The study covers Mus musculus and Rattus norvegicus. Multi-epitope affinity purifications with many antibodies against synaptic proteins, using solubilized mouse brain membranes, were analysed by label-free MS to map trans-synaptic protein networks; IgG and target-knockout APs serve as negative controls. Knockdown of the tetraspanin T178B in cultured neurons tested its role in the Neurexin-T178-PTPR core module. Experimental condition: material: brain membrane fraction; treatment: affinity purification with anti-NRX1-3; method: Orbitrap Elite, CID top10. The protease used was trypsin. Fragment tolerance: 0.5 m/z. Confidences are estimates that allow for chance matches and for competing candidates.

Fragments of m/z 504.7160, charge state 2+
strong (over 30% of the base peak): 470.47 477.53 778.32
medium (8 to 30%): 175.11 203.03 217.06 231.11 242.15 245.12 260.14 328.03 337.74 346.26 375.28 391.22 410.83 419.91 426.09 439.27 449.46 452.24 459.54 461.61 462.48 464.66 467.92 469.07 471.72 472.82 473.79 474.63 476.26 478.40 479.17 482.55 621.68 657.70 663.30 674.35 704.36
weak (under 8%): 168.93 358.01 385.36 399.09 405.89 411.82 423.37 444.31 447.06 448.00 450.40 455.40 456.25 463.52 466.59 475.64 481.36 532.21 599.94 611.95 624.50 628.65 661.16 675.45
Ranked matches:
  TEDWENSK, probable
Mods: none
Elemental formula: C42H61N11O18
Precursor mass error: -2.1 ppm
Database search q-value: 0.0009
Source protein: Small ribosomal subunit protein mS35 (Mrps35, Q8BJZ4)
Position in protein: 233-240
Protein's organism: Mus musculus
Observed mass: 1007.417 Da
Assigned peaks: 203.03 is a2 | 231.11 is b2 | 328.03 is b3-H2O | 346.26 is b3 | 477.53 is y4 | 532.21 is b4 | 661.16 is b5 | 663.30 is y5 | 778.32 is y6